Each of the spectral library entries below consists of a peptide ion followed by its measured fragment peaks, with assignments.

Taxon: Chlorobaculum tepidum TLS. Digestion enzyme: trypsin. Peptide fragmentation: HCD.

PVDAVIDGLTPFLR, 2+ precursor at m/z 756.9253
Mz 185.127; h 5.9
Mz 187.071; h 11.9; id internal DA
Mz 197.128; h 36.4; id b2
Mz 201.087; h 7.5
Mz 228.134; h 7.7
Mz 245.128; h 16.3; id internal PF
Mz 258.109; h 5.8
Mz 284.123; h 6.2
Mz 286.139; h 15.5; id internal VDA
Mz 312.155; h 87.4; id b3
Mz 355.198; h 22.9; id a4
Mz 369.179; h 6.3
Mz 383.192; h 100.0; id b4
Mz 454.265; h 27.3; id a5
Mz 482.260; h 23.8; id b5
Mz 507.302; h 6.9
Mz 515.298; h 15.5; id y4-NH3
Mz 532.323; h 24.3; id y4
Mz 633.371; h 7.1; id y5
Mz 634.370; h 8.5
Mz 670.368; h 15.6
Mz 744.402; h 5.6
Mz 759.445; h 6.0
Mz 771.380; h 6.0
Mz 783.451; h 7.2
Mz 785.458; h 5.6
Mz 803.477; h 88.7; id y7
Mz 861.659; h 6.0
Mz 899.485; h 6.3
Mz 918.503; h 67.8; id y8
Mz 1002.382; h 6.5
Mz 1031.588; h 83.6; id y9
Mz 1130.657; h 28.9; id y10
Mz 1201.692; h 17.6; id y11
Mz 1202.694; h 19.2; id y11 M+1
Mz 1280.678; h 11.7
Mz 1316.721; h 46.9; id y12
Mz 1351.708; h 6.6
Mz 1415.793; h 6.1; id y13
Mz 1416.797; h 12.7
Match probability: 99%

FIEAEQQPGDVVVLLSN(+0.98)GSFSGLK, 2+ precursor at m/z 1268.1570
Mz 233.164; h 76.0; id a2
Mz 234.208; h 16.6
Mz 261.160; h 39.3; id b2
Mz 305.930; h 19.9
Mz 317.219; h 19.8; id y3
Mz 369.177; h 37.9; id internal PGDV
Mz 372.420; h 18.5
Mz 390.202; h 40.2; id b3
Mz 404.251; h 42.8; id y4
Mz 461.237; h 38.6; id b4
Mz 468.244; h 39.0; id internal PGDVV
Mz 554.196; h 20.3
Mz 567.315; h 49.1; id internal PGDVVV
Mz 587.144; h 21.6
Mz 617.612; h 20.4
Mz 621.196; h 20.1
Mz 638.350; h 19.7; id y6
Mz 653.218; h 21.8
Mz 677.161; h 18.6
Mz 692.905; h 20.5
Mz 695.372; h 100.0; id y7
Mz 810.399; h 74.1; id y8
Mz 897.432; h 69.7; id y9
Mz 1002.930; h 22.4
Mz 1003.055; h 29.0
Mz 1010.513; h 50.5; id y10
Mz 1123.602; h 34.6; id y11
Mz 1127.090; h 22.0
Mz 1223.670; h 36.1
Mz 1321.737; h 24.9; id y13
Mz 1689.899; h 59.2; id y17
Mz 1804.599; h 22.9
Match probability: 99%

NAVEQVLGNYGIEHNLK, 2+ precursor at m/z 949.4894
Mz 186.087; h 81.4; id b2
Mz 200.139; h 27.0; id internal QV-CO
Mz 201.123; h 12.6; id internal VE-CO
Mz 217.133; h 14.3
Mz 226.118; h 14.4
Mz 228.134; h 15.3; id internal QV
Mz 229.118; h 26.2; id internal VE
Mz 240.098; h 18.5; id internal EQ-H2O
Mz 245.128; h 14.2
Mz 252.109; h 19.9; id internal HN
Mz 257.161; h 13.2; id a3
Mz 258.108; h 27.2; id internal EQ
Mz 268.129; h 24.4; id b3-NH3
Mz 285.156; h 100.0; id b3
Mz 339.166; h 15.2; id internal VEQ-H2O
Mz 357.177; h 34.3; id internal VEQ
Mz 374.240; h 19.8; id y3
Mz 381.152; h 13.6; id internal EHN
Mz 414.198; h 29.0; id b4
Mz 511.298; h 56.2; id y4
Mz 542.257; h 27.6; id b5
Mz 624.301; h 12.9; id b6-NH3
Mz 640.341; h 33.3; id y5
Mz 641.331; h 18.5; id b6
Mz 810.446; h 25.7; id y7
Mz 973.509; h 26.1; id y8
Mz 998.468; h 25.2
Mz 1087.556; h 14.7; id y9
Mz 1111.552; h 10.8
Mz 1127.551; h 16.5; id b11-H2O
Mz 1144.574; h 86.6; id y10
Mz 1240.637; h 13.5; id b12-H2O
Mz 1257.658; h 60.1; id y11
Mz 1258.661; h 61.4; id y11 M+1
Mz 1356.724; h 23.0; id y12
Mz 1357.730; h 25.0; id y12 M+1
Mz 1467.763; h 13.5; id y13-NH3
Mz 1468.759; h 14.7; id y13-NH3 M+1
Mz 1613.842; h 11.9; id y14
Mz 1614.831; h 19.9; id y14 M+1
Match probability: 99%